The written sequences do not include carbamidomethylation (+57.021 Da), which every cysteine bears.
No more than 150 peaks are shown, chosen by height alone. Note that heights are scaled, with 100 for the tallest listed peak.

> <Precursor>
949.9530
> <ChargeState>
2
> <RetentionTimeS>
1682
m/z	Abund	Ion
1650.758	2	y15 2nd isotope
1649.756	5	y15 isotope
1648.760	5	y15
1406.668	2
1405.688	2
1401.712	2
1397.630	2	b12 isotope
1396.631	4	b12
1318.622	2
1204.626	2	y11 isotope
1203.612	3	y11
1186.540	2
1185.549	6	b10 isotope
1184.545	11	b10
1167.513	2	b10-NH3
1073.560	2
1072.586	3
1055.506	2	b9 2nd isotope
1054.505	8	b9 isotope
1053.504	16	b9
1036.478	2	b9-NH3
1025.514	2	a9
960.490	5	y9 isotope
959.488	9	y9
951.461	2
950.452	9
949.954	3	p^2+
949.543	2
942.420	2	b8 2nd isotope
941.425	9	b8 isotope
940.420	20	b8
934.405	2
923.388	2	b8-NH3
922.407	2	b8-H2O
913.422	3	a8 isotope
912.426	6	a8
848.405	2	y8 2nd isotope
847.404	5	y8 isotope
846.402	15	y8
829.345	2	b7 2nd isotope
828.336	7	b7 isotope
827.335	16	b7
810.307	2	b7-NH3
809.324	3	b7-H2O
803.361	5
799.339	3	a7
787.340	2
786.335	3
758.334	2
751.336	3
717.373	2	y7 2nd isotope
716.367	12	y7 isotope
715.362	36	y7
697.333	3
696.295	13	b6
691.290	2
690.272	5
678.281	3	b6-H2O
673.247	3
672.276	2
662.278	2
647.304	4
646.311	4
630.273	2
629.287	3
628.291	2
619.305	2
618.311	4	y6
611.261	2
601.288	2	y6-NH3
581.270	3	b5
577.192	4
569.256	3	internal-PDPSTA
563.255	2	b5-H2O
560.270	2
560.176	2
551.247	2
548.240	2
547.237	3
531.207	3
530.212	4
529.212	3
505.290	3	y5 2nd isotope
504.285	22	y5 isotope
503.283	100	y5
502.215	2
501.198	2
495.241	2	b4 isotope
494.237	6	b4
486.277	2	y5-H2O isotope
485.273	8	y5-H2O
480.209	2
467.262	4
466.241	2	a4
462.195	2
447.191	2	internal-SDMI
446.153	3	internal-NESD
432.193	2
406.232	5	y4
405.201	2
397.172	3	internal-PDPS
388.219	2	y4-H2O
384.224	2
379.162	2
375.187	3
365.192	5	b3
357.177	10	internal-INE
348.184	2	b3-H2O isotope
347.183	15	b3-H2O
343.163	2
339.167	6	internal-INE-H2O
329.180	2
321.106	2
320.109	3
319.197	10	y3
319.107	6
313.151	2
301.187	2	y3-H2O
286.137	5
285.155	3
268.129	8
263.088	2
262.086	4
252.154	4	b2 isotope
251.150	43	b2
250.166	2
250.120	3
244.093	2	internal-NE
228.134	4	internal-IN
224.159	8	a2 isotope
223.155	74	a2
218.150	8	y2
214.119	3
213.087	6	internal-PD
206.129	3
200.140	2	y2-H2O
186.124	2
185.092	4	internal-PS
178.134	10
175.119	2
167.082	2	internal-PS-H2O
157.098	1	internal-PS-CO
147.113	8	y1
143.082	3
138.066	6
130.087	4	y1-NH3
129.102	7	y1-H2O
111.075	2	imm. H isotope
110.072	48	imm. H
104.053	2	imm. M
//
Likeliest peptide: HINESDMILMPDPSTAK, 0.99
Modifications: none | Monoisotopic mass: 1897.8914 Da | Intensity explained: 78% | Bond coverage: 15 of 16 | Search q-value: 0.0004 | Protein: Glutamine synthetase (glnA, A0A291ILR8) | Order taken from the database: H1-I2

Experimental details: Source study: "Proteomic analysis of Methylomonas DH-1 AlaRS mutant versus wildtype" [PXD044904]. The sample analysed here came from Methylomonas sp. Sample details: strain: DH-1; material: cells; medium: nitrate mineral salts medium with 20% methane. Peptides were produced with trypsin as the protease. Acquired on Q Exactive Plus with HCD.